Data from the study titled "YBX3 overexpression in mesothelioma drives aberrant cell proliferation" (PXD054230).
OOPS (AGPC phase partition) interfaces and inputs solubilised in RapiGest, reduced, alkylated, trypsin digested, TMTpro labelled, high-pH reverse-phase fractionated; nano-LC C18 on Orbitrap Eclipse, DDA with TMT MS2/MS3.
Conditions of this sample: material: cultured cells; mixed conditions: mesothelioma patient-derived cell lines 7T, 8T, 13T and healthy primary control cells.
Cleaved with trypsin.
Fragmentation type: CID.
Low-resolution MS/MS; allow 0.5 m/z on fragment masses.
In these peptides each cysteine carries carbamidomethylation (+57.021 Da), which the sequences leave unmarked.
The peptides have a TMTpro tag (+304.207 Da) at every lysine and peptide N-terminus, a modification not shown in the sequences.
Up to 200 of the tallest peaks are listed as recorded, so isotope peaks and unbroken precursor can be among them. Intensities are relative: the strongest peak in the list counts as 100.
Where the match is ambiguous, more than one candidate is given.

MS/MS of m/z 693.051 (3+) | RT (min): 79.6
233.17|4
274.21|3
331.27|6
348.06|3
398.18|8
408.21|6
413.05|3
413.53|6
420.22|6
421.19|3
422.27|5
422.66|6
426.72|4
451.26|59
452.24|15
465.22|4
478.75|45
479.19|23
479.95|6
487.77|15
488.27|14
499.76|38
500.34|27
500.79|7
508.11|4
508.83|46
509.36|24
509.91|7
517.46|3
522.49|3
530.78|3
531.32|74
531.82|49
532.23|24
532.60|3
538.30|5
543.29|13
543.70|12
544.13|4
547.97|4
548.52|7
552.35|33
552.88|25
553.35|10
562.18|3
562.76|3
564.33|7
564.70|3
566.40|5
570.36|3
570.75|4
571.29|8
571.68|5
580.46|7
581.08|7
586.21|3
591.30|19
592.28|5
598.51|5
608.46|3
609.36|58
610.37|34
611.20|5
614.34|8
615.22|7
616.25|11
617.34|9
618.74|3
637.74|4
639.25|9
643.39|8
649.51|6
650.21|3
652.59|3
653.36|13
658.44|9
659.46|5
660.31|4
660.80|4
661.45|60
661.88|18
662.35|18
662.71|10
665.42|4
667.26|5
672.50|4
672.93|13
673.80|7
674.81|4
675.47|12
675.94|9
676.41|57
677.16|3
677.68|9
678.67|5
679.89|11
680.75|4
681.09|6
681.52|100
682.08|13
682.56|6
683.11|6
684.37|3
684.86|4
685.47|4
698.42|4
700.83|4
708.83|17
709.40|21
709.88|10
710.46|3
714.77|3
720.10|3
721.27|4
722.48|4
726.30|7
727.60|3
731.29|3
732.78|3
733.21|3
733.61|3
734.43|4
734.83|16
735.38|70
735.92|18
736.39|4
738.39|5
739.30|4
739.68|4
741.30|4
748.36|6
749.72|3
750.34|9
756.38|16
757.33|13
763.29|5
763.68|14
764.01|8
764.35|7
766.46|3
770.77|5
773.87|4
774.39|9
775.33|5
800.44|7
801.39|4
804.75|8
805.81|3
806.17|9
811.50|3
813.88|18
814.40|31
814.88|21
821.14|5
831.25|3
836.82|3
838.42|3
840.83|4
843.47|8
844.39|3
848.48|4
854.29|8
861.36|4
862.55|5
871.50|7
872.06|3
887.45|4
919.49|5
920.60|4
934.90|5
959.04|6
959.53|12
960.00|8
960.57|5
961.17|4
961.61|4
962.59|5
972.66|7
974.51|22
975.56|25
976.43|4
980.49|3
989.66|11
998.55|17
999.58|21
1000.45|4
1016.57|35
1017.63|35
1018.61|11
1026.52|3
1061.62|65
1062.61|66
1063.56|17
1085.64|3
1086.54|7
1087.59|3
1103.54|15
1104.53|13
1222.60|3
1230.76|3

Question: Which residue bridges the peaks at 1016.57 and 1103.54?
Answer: Peak-to-peak difference 86.97; matches serine (S), residue mass 87.03.

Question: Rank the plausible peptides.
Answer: DPVASSLSPYFGTK
Estimated probability: 99%

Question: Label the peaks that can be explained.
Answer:
mz,ion
420.22,b1
451.26,y1
452.24,y1 M+1
478.75,b7-18(2+)
487.77,b7(2+)
508.83,y6(2+)
531.32,b8(2+)
552.35,y2
609.36,y3
616.25,b3
661.45,b10(2+)
735.38,b11(2+)
756.38,y4 or b5-18
763.68,b12(2+)
774.39,b5
775.33,b5 M+1
814.40,b13(2+)
861.36,b6
919.49,y5
974.51,b7
998.55,y6-18
1016.57,y6
1061.62,b8
1103.54,y7
1104.53,y7 M+1

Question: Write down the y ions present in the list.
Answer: y1, y2, y3, y5, y6 and y7.

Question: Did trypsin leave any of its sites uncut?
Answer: No, none.

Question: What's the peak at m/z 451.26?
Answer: Assignment for m/z 451.26: y1, i.e. the last residue (K), charge 1+.